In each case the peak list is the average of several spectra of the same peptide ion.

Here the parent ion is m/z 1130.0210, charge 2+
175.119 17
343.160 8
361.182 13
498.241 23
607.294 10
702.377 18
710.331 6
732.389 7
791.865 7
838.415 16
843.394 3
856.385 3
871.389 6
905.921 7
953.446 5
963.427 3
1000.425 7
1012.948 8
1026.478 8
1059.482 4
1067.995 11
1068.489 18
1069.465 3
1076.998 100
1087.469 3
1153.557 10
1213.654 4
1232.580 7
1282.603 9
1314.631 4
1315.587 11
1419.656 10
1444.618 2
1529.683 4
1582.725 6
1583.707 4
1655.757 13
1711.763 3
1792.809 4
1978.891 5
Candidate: LNDVEYHESIDEM[Oxidation]K[Trimethyl]HADR
Est. probability: 0.99
Explained intensity: 24%
Backbone bonds with an ion: 10 of 17
Protein match: Bacterioferritin (bfr, P0ABD3)
Taxon: Escherichia coli
Order taken from the database: L1-D3, V4-H7, M13-K14, A16-D17
Peak assignments: 175.119 y1 | 361.182 y3 | 498.241 y4 | 1059.482 y8 | 343.160 b3 | 871.389 b7 | 1000.425 b8 | 1087.469 b9 | 1315.587 b11 | 1444.618 b12 | 1069.465 b9-H2O | 843.394 a7

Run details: The material is from Escherichia coli. Note that fragmentation was by HCD.